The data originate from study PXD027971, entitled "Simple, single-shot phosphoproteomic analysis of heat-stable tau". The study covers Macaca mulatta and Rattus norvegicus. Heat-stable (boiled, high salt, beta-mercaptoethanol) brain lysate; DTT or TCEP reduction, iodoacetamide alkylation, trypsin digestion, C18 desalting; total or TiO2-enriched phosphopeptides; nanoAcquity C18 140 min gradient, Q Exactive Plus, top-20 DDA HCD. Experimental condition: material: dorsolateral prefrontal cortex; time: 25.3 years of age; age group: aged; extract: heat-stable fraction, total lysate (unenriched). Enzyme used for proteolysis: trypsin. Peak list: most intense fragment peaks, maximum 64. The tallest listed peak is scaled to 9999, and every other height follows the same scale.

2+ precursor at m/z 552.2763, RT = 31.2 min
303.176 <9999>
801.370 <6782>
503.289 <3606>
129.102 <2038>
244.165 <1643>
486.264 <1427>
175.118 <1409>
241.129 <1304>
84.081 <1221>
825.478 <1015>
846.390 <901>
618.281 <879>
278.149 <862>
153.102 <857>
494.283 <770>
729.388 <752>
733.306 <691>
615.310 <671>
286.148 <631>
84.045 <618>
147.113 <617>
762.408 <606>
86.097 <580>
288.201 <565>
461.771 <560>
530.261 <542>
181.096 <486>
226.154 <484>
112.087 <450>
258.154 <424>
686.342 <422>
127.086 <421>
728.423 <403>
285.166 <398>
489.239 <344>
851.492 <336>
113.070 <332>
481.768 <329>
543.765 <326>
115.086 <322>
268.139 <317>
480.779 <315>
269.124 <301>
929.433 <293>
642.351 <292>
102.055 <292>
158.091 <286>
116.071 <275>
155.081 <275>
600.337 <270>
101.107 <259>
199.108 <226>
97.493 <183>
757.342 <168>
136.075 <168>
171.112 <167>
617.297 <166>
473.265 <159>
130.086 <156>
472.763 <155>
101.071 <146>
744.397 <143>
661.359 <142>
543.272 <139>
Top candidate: TRIDEAN[Deamidated]QR
Reliability: 99%
Mass error: +1.2 ppm
Backbone bonds with an ion: 7 of 8
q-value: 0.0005
Observed mass: 1102.538 Da
Explained peaks: imm(E-18) 84.045; imm(L/I) 86.097; imm(Q) 101.071; imm(E) 102.055; imm(R-17) 112.087; y1-17 158.091; y1 175.118; b2-17 241.129; b2 258.154; y2-18 285.166; y2-17 286.148; y2 303.176; b4 486.264; y4 489.239; prec-18^2 543.272; prec-17^2 543.765; b5 615.310; y5 618.281; b6 686.342; y6 733.306; b7 801.370; y7 846.390; b8 929.433